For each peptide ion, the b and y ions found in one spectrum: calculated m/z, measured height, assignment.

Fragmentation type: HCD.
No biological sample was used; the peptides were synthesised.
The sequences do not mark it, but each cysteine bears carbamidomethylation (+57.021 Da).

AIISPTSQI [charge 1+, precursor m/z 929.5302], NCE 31
185.128		19 b(2)+
260.160		10 y(2)+
298.213		14 b(3)+
347.193		15 y(3)+
385.245		15 b(4)+
448.240		6 y(4)+
545.293		100 y(5)+
632.325		36 y(6)+
670.377		4 b(7)+

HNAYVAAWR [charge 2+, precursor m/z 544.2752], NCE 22
175.119		9 y(1)+
252.109		79 b(2)+
323.146		20 b(3)+
486.210		11 b(4)+
503.272		18 y(4)+
585.278		8 b(5)+
602.341		16 y(5)+
727.352		4 b(7)+
765.404		35 y(6)+
836.441		100 y(7)+
913.432		5 b(8)+
950.484		87 y(8)+

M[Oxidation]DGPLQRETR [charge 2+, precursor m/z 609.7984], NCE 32
175.119		7 y(1)+
263.070		1 b(2)+
276.167		16 y(2)+
320.091		1 b(3)+
405.209		1 y(3)+
450.257		1 y(7)++
478.767		100 y(8)++
536.281		1 y(9)++
689.369		1 y(5)+
814.388		1 b(7)+
943.430		4 b(8)+
1044.478		1 b(9)+

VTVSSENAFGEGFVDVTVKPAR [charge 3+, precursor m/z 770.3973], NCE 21
201.123		26 b(2)+
300.192		4 b(3)+
336.214		2 y(6)++
343.209		5 y(3)+
385.748		2 y(7)++
387.224		13 b(4)+
443.261		2 y(8)++
471.304		3 y(4)+
474.256		2 b(5)+
492.795		1 y(9)++
566.330		1 y(10)++
570.372		1 y(5)+
594.840		9 y(11)++
603.298		4 b(6)+
659.362		5 y(12)++
671.420		2 y(6)+
687.872		36 y(13)++
717.341		3 b(7)+
761.407		49 y(14)++
788.378		7 b(8)+
796.925		21 y(15)++
853.947		40 y(16)++
885.515		3 y(8)+
918.468		30 y(17)++
935.447		2 b(9)+
961.984		47 y(18)++
984.584		1 y(9)+
1005.500		100 y(19)++
1055.034		47 y(20)++
1105.558		7 y(21)++
1121.511		1 b(11)+
1188.674		1 y(11)+
1374.738		1 y(13)+

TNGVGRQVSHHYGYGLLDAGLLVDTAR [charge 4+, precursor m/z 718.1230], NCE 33
175.119		78 y(1)+
216.098		10 b(2)+
246.156		7 y(2)+
273.119		2 b(3)+
347.204		41 y(3)+
462.231		50 y(4)+
538.590		10 b(15)+++
561.299		100 y(5)+
576.285		6 b(16)+++
585.310		5 b(6)+
587.297		19 b(11)++
652.322		21 b(18)+++
668.829		14 b(12)++
674.383		79 y(6)+
697.340		23 b(13)++
713.369		8 b(7)+
767.417		5 y(15)++
770.398		6 b(22)+++
778.871		14 b(14)++
787.467		12 y(7)+
803.421		6 b(23)+++
807.382		49 b(15)++
812.437		8 b(8)+
814.428		14 y(22)+++
833.435		10 y(23)+++
844.489		22 y(8)+
863.924		42 b(16)++
875.445		5 b(25)+++
899.469		10 b(9)+
920.466		20 b(17)++
923.479		16 y(26)+++
977.980		40 b(18)++
1013.498		9 b(19)++
1029.524		10 y(19)++
1030.553		13 y(10)+
1042.009		41 b(20)++
1098.551		17 b(21)++
1173.587		8 b(11)+

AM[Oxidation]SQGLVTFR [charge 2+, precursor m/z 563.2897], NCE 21
175.119		6 y(1)+
219.080		50 b(2)+
306.112		10 b(3)+
322.187		8 y(2)+
423.235		32 y(3)+
434.170		10 b(4)+
454.253		4 y(8)++
491.192		3 b(5)+
522.303		25 y(4)+
527.771		12 y(9)++
604.276		9 b(6)+
635.388		6 y(5)+
692.409		36 y(6)+
703.344		11 b(7)+
804.392		3 b(8)+
820.468		15 y(7)+
907.500		100 y(8)+
951.460		2 b(9)+

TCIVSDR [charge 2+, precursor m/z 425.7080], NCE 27
175.119		24 y(1)+
262.086		45 b(2)+
290.146		1 y(2)+
375.184		12 y(6)++
377.178		19 y(3)+
476.246		66 y(4)+
589.330		100 y(5)+
749.361		8 y(6)+

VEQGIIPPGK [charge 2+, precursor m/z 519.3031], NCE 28
147.113		17 y(1)+
204.134		3 y(2)+
229.118		61 b(2)+
301.187		3 y(3)+
398.240		28 y(4)+
405.248		14 y(8)++
414.198		3 b(4)+
469.769		19 y(9)++
511.324		5 y(5)+
527.282		4 b(5)+
681.429		8 y(7)+
809.488		100 y(8)+
891.493		4 b(9)+
938.531		22 y(9)+

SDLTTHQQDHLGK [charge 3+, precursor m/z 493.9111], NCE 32
147.113		18 y(1)+
203.066		68 b(2)+
204.134		44 y(2)+
316.150		7 b(3)+
317.218		32 y(3)+
454.277		30 y(4)+
481.744		72 y(8)++
532.268		60 y(9)++
569.304		9 y(5)+
582.257		5 b(10)++
582.791		100 y(10)++
639.333		100 y(11)++
696.847		36 y(12)++
697.363		42 y(6)+
825.421		30 y(7)+
962.480		24 y(8)+
1063.528		8 y(9)+
1164.576		4 y(10)+